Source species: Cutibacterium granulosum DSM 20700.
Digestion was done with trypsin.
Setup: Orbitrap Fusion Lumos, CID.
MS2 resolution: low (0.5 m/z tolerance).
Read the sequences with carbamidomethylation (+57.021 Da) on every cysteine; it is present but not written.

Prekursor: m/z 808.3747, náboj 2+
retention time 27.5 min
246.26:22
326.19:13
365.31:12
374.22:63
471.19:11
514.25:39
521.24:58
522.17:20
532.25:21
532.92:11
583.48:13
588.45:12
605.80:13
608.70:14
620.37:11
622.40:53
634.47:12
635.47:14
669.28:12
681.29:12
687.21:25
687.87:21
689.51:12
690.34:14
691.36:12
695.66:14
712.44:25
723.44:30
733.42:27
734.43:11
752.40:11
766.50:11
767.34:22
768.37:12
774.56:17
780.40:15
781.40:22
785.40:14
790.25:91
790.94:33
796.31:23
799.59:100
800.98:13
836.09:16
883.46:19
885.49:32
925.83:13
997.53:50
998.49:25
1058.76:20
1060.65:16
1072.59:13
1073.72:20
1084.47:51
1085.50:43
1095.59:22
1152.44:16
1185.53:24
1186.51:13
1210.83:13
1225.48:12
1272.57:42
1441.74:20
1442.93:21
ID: EITSTSNCTTFQAR
Confidence: firm, 99%
Not ruled out: none in contention
Modified residues: only the fixed ones | Chemical formula: C65H106N20O26S | Precursor mass error: +2.5 ppm | Intensity explained: 53% | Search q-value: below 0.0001 | Measured neutral mass: 1614.735 Da | Residues whose order the peaks leave open: E1-T3
Assigned peaks: 246.26 [y2 +AR]; 374.22 [y3 +Q]; 521.24 [y4 +F]; 622.40 [y5 +T]; 723.44 [y6 +T]; 883.46 [y7 +C]; 997.53 [y8 +N]; 1084.47 [y9 +S]; 1185.53 [y10 +T]; 1272.57 [y11 +S]; 532.25 [b5]; 733.42 [b7 +SN]; 1095.59 [b10 +CTT]; 1441.74 [b13 +FQA]; 326.19 [b3-H2O]; 514.25 [b5-H2O]; 1225.48 [b11-NH3]; 799.59 [prec-H2O++]; 522.17 [y4 M+1]; 734.43 [b7 M+1]; 998.49 [y8 M+1]; 1085.50 [y9 M+1]; 1186.51 [y10 M+1]; 1442.93 [b13 M+1]